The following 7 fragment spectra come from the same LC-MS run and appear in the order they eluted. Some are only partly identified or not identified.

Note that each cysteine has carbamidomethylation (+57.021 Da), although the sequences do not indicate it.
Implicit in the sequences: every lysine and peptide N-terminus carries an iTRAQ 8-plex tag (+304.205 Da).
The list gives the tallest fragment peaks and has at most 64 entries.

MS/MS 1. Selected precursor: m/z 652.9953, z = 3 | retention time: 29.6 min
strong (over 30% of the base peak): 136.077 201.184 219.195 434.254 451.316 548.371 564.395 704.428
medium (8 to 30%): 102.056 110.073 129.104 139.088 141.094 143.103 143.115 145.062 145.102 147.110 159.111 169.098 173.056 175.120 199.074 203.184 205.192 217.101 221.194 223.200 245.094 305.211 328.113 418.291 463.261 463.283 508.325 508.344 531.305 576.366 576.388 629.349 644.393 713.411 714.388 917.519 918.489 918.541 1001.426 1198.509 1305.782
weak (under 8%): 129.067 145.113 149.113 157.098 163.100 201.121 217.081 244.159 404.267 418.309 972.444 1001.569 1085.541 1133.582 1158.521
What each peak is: none
Best hit: unknown
Precursor neutral mass: 1955.964 Da

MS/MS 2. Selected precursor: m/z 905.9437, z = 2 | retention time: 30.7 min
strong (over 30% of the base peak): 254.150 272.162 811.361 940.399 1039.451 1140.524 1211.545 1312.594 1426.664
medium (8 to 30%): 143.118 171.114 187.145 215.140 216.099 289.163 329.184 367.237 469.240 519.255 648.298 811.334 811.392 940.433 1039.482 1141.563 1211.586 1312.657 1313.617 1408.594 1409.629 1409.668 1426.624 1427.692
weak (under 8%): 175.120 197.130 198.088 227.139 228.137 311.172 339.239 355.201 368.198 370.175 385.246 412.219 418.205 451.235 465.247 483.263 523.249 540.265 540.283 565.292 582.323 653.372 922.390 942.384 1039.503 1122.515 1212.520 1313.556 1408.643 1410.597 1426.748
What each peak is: none
Best hit: no confident match
Precursor neutral mass: 1809.873 Da

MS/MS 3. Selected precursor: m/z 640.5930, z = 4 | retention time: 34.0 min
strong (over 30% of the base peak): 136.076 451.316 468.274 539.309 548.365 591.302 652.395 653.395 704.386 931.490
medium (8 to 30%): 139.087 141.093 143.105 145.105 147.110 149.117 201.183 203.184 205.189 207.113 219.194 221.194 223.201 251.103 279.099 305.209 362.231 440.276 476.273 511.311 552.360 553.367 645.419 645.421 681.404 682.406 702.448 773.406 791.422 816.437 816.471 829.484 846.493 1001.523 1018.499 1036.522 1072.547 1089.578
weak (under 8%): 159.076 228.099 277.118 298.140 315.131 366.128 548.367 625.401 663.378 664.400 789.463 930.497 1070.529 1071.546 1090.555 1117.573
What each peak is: none
Best hit: unassigned
Precursor neutral mass: 2558.343 Da

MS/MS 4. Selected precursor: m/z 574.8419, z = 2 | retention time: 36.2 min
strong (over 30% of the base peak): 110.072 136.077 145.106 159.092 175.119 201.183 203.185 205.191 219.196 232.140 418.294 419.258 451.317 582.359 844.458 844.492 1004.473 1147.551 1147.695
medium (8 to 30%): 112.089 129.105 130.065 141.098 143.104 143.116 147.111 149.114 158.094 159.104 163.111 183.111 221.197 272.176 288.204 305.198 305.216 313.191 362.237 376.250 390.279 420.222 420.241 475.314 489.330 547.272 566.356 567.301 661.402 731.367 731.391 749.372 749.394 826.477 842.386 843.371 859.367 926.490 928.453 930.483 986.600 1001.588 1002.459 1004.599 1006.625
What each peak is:
175.119	y1 +R
232.140	y2 +G
547.272	y4 +WE
731.391	y6 +AL
418.294	b1 +L
489.330	b2 +A
158.094	y1-NH3
159.092	imm(W)
Best hit: LALWEGR [70%]
Precursor neutral mass: 1147.669 Da

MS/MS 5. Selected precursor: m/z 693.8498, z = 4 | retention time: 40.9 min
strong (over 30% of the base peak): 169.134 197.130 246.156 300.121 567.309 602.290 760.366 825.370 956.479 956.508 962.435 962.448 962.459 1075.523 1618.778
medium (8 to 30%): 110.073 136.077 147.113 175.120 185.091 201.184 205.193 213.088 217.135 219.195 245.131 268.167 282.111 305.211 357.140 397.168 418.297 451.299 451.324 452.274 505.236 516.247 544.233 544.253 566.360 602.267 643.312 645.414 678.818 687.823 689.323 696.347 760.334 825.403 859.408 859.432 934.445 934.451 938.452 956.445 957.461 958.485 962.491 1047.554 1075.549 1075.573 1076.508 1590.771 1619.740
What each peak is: none
Best hit: none found
Precursor neutral mass: 2771.370 Da

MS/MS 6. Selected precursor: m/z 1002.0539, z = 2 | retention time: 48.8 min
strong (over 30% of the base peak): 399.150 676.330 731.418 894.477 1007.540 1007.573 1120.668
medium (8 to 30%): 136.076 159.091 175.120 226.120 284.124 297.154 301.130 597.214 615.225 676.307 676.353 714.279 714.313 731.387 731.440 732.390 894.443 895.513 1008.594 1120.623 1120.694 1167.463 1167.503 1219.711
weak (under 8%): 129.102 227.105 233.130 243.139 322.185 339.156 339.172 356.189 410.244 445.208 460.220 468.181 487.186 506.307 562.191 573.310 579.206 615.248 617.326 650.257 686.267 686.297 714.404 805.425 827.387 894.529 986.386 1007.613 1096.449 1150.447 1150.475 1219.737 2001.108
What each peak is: none
Best hit: no confident match
Precursor neutral mass: 2002.093 Da

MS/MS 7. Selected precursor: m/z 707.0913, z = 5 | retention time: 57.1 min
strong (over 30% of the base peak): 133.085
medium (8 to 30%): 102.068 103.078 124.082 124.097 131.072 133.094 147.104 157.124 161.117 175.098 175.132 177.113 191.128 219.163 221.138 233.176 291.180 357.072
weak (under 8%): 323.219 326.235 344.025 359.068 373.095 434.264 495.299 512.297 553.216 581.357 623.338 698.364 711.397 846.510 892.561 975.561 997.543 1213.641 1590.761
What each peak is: none
Best hit: unknown
Precursor neutral mass: 3530.420 Da

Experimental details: Sample: Felis catus. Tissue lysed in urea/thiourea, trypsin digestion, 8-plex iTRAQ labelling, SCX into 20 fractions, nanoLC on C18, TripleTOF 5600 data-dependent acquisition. Conditions of this sample: time: 7 days post-infection. Peptides were produced with trypsin as the protease. Acquisition was done on TripleTOF 5600.